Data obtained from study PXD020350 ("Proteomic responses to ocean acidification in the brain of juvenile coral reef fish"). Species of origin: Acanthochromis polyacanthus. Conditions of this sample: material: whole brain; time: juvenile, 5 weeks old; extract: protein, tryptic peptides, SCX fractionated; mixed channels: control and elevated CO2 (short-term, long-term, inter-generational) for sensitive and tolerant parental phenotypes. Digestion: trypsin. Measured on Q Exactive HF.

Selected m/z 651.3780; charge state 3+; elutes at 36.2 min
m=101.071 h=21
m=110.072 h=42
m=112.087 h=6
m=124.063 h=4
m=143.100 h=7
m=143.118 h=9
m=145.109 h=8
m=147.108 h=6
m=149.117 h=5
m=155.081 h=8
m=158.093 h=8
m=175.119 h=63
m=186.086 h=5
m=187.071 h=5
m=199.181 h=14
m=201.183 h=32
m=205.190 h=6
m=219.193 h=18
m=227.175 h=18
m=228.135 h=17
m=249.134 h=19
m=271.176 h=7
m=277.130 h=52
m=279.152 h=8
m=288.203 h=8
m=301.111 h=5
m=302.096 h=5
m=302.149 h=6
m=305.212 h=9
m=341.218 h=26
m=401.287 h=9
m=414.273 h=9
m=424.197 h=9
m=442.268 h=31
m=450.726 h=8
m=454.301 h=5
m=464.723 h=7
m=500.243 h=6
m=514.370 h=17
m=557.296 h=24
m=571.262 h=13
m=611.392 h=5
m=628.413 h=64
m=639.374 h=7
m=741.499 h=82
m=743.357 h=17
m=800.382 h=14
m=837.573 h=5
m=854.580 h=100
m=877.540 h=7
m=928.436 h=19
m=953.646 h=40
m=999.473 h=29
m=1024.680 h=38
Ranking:
1) [+304.2054]-HDADGQAVLLNLLLR (prob. 99%)
PTMs: an iTRAQ 8-plex tag on the N-terminus; Precursor mass error: -1.8 ppm; Explained intensity: 77%; Bonds covered: 13 of 14; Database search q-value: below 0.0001; Neutral mass: 1951.112 Da
Peak assignments:
m/z 101.071: imm. Q
m/z 110.072: imm. H
m/z 112.087: imm. R-NH3
m/z 158.093: y1-NH3
m/z 175.119: y1
m/z 186.086: internal GQ
m/z 187.071: internal DA
m/z 199.181: internal LL-CO
m/z 227.175: internal LL
m/z 228.135: internal LN
m/z 271.176: y2-NH3
m/z 279.152: b2²⁺
m/z 288.203: y2
m/z 301.111: internal DGQ
m/z 302.096: internal DAD
m/z 305.212: intact tag
m/z 341.218: internal LLN
m/z 401.287: y3
m/z 414.273: a1
m/z 442.268: b1
m/z 454.301: internal LLNL
m/z 464.723: b6²⁺
m/z 500.243: b7²⁺
m/z 514.370: y4
m/z 557.296: b2
m/z 611.392: y5-NH3
m/z 628.413: y5
m/z 741.499: y6
m/z 743.357: b4
m/z 800.382: b5
m/z 854.580: y7
m/z 928.436: b6
m/z 953.646: y8
m/z 999.473: b7
m/z 1024.680: y9